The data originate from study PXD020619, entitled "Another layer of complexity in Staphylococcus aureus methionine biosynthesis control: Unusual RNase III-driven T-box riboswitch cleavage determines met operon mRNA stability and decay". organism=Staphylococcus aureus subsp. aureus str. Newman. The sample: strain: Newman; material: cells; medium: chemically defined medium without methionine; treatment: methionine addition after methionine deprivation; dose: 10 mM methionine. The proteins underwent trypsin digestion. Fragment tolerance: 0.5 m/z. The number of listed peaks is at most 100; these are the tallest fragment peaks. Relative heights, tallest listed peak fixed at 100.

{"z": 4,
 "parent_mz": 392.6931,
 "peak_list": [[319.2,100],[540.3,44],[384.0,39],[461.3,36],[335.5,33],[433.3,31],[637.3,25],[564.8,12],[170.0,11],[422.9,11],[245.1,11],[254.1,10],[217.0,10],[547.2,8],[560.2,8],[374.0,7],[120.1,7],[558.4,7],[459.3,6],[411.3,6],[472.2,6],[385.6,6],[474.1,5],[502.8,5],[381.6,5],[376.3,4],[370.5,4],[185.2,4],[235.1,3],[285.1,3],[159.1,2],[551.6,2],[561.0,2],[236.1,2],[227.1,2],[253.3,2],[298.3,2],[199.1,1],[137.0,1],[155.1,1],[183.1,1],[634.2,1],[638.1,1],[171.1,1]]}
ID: WDFDSFK[Label:13C(6)15N(2)]QHDVK[Label:13C(6)15N(2)] (0.99)
Error: -0.3 ppm; Intensity explained: 23%; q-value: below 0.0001; Source protein: FeS assembly protein SufD (sufD, A0A0H3KFA1); Residues: 53-64; Measured neutral mass: 1566.743 Da
Fragment ions: imm. F (120.1); y3^2 (185.2); y2 (254.1); y8^3 (335.5); y10^3 (422.9); y11^3 (461.3); y8^2 (502.8); y9^2 (560.2)